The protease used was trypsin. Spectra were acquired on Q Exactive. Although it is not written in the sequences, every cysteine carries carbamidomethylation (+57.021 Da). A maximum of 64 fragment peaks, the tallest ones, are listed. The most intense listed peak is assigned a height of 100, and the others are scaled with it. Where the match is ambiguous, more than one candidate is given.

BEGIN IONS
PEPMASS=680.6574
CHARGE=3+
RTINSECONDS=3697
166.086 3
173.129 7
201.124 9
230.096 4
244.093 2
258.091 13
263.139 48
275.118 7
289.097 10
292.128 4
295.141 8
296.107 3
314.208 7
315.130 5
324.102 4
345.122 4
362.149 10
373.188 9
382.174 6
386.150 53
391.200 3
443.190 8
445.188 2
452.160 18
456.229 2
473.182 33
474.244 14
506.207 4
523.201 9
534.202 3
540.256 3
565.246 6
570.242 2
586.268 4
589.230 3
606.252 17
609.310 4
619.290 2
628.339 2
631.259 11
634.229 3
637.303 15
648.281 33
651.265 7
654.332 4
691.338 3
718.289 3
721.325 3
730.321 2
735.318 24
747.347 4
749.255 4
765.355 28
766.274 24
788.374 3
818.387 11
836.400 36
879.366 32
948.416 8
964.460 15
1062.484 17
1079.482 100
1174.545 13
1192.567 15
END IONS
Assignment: SLICYQAQDLLSPCQPF [confident]
Modified residues: only the fixed ones
Calculated monoisotopic mass: 2038.9492 Da
Precursor error: +0.6 ppm
Share of listed intensity explained: 75%
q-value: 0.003
Measured neutral mass: 2038.950 Da
Peptide ends: one end was not made by the enzyme
Order taken from the database: S1-L2, P13-C14
Ions assigned: y1+ at 166.086, y2+ at 263.139, y3+ at 391.200, y5+ at 648.281, y6+ at 735.318, b2+ at 201.124, b3+ at 314.208, b4+ at 474.244, b5+ at 637.303, b6+ at 765.355, b7+ at 836.400, b8+ at 964.460, b9+ at 1079.482, b10+ at 1192.567, y3-H2O+ at 373.188, y4-NH3+ at 534.202, y5-NH3+ at 631.259, y6-NH3+ at 718.289, b4-H2O+ at 456.229, b5-H2O+ at 619.290, b6-H2O+ at 747.347, b7-H2O+ at 818.387, a2+ at 173.129, a5+ at 609.310, PC-CO internal at 230.096, QD internal at 244.093, PC internal at 258.091, CQ internal at 289.097, YQ internal at 292.128, CY-CO internal at 296.107, AQD internal at 315.130, CY internal at 324.102, SPC internal at 345.122, PCQ internal at 386.150, QAQD internal at 443.190, CYQ internal at 452.160, SPCQ internal at 473.182, CYQA internal at 523.201, ICYQ internal at 565.246